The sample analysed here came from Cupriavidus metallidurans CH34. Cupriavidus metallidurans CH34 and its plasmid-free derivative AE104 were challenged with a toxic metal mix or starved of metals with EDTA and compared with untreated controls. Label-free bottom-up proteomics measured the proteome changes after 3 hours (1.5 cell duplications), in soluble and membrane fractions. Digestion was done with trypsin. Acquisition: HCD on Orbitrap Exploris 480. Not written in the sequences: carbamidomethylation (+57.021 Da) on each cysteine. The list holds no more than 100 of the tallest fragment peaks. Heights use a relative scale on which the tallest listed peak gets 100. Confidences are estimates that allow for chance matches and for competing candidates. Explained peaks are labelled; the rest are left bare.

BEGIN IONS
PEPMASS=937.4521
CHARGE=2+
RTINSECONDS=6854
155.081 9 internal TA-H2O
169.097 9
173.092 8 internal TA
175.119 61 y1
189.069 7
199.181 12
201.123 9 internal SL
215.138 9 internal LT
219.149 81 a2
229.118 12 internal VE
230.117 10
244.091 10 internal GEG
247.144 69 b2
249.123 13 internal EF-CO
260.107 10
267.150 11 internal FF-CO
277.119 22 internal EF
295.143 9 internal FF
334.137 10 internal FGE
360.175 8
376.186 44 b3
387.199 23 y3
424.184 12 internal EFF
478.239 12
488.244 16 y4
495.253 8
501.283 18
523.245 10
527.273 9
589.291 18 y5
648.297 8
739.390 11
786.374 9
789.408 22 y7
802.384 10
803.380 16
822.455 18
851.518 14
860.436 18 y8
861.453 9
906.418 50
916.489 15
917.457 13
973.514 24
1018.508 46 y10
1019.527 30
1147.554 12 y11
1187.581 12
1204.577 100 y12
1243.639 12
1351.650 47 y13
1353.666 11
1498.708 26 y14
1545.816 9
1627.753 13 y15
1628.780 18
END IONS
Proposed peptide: FVEFFGEGTASLTTPDR
ID confidence: near certain, 99%
Elemental formula: C85H124N20O28 | Precursor mass error: +0.1 ppm | Matched intensity: 64% | Backbone bonds with an ion: 12 of 16 | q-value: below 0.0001 | Protein's organism: Cupriavidus metallidurans | Measured neutral mass: 1872.890 Da